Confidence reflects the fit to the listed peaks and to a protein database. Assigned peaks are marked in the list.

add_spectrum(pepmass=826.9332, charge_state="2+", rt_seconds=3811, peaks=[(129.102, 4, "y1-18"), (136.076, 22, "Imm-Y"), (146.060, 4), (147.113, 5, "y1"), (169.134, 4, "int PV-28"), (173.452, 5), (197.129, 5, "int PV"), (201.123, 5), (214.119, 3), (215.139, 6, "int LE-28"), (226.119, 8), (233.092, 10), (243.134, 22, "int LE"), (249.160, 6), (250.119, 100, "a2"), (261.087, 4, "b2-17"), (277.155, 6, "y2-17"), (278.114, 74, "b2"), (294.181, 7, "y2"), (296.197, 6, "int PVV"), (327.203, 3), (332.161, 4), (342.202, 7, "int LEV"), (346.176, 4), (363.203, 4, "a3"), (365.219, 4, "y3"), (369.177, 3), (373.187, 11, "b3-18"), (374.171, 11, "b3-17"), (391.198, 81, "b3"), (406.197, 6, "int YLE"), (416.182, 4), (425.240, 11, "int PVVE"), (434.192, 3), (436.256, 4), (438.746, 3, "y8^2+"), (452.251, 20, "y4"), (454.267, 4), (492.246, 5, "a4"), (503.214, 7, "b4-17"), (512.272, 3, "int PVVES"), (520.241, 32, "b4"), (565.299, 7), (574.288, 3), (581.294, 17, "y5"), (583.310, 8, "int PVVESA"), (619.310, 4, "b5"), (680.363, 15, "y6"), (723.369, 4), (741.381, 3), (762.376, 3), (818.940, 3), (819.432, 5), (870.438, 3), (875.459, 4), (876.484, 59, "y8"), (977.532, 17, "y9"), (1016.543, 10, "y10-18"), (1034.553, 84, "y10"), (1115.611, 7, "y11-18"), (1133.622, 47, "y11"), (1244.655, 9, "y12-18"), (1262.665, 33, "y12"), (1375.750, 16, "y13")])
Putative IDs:
1. NYLEVGTPVVESAFK (0.99)
PTMs: none | Calculated monoisotopic mass: 1651.8457 Da | Error: +3.7 ppm | Cleavages seen: 12 of 14 | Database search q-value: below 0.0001

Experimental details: Organisms in this study: Sulfurospirillum multivorans and Sulfurospirillum cavolei NBRC 109482. Digestion enzyme: trypsin. Instrument used: Orbitrap Fusion. Fragmentation used: HCD.